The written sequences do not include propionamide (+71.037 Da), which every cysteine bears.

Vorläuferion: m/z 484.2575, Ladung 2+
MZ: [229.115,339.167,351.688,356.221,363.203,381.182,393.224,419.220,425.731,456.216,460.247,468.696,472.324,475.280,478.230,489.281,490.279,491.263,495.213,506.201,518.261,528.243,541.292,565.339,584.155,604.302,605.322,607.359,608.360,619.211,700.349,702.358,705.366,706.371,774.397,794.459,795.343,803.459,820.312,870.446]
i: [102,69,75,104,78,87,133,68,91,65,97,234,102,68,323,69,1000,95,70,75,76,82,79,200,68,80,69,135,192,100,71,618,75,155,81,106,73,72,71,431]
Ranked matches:
#1 PPAPDPFAR 99%
Mods: none
Calculated monoisotopic mass: 966.4923 Da
Precursor mass error: +8.4 ppm
Explained intensity: 47%
Cleavages seen: 5 of 8
Protein: Rho-associated protein kinase 2 (ROCK2, O75116)
Residues whose order the peaks leave open: P2-A3, F7-R9
Fragment annotation:
y6(2+)	351.688
b4	363.203
y3	393.224
b5	478.230
y4	490.279
PDPFA internal	528.243
y6	702.358
y8	870.446

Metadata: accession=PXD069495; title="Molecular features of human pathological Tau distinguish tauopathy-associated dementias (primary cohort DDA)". Sample origin: Homo sapiens. Conditions of this sample: material: cerebral cortex; clinical group: Alzheimer disease; extract: sarkosyl-insoluble fraction. Protein cleavage by trypsin. The spectra were recorded on timsTOF Pro.